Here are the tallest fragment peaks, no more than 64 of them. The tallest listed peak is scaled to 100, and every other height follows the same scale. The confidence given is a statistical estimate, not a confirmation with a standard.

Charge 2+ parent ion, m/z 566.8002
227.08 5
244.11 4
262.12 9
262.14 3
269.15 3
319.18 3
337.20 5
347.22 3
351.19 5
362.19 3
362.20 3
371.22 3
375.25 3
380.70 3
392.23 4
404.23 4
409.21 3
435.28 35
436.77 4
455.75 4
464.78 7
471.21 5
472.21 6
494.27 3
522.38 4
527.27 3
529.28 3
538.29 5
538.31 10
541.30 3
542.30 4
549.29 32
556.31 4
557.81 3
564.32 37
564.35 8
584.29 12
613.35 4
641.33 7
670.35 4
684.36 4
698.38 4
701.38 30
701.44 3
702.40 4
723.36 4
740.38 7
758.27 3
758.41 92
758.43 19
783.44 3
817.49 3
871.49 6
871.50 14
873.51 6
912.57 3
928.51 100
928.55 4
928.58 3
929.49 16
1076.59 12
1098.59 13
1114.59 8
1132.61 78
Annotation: b3-H2O 244.11 | b3 262.12 | y5++ 351.19 | y3 435.28 | y8-H2O++ 455.75 | HEFL internal 527.27 | y9-H2O++ 529.28 | y9++ 538.29 | y4 564.32 | y5-NH3 684.36 | y5 701.38 | y6-H2O 740.38 | y6 758.41 | y7 871.49 | y8 928.51 | precursor 1132.61
Best match: GFGLGHEFLR
Chance of being right: 99%
Modified residues: none
Molecular formula: C53H77N15O13
Calculated mass: 1131.5825 Da
Precursor mass error: +2.9 ppm
Precursor neutral mass: 1131.586 Da

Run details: The sample material stems from Arabidopsis thaliana. Sample details: material: seedlings; time: 10 days; extract: anti-GFP immunoprecipitation. Digested with trypsin. Acquired on timsTOF Pro with CID.